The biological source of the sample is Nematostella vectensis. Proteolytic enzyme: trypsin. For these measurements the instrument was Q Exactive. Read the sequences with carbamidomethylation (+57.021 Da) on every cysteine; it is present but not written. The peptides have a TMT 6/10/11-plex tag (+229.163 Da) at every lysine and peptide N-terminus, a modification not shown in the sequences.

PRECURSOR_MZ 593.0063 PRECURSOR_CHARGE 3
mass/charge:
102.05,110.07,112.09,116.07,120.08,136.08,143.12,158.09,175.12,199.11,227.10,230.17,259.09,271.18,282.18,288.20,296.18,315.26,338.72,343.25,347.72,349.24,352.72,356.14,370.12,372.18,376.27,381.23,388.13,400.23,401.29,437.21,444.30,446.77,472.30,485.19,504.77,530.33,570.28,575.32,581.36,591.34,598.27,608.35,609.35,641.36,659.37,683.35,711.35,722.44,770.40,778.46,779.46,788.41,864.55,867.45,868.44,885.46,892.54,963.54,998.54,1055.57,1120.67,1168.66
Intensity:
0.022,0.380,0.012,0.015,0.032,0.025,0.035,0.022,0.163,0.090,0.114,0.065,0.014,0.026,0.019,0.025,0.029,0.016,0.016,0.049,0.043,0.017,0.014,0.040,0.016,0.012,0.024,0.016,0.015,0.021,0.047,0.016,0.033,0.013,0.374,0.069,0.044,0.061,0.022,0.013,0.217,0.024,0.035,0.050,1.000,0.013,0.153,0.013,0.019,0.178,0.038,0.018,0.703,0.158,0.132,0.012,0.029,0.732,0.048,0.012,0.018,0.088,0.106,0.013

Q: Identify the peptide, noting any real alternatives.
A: LEHLGIPEEELLR, probability 0.99

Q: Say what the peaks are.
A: 609.35 b_3 | 885.46 y_7 | 779.46 b_5 | 110.07 immonium H | 472.30 b_2 | 581.36 a_3 | 722.44 b_4 | 175.12 y_1 | 788.41 y_6 | 659.37 y_5 | 864.55 a_6 | 227.10 int(PE) | 199.11 int(PE-CO) | 1055.57 y_9 | 485.19 int(PEEE) | 230.17 tag ion | 530.33 y_4 | 343.25 b_1 | 892.54 b_6 | 401.29 y_3 | 356.14 int(PEE) | 770.40 y_6-H2O | 598.27 int(PEEEL) | 444.30 a_2 | 868.44 y_7-NH3 | 296.18 b_3-H2O²⁺ | 271.18 y_2-NH3 | 288.20 y_2 | 591.34 b_3-H2O | 158.09 y_1-NH3 | 102.05 immonium E | 711.35 int(PEEELL) | 998.54 y_8 | 370.12 int(EEE-H2O) | 437.21 int(EHLG) | 381.23 b_5-H2O²⁺ | 315.26 a_1 | 388.13 int(EEE) | 352.72 b_4-H2O²⁺ | 259.09 int(EE) | 446.77 b_6²⁺ | 1168.66 y_10 | 641.36 y_5-H2O | 112.09 immonium R-NH3 | 867.45 y_7-H2O | 372.18 int(EEL)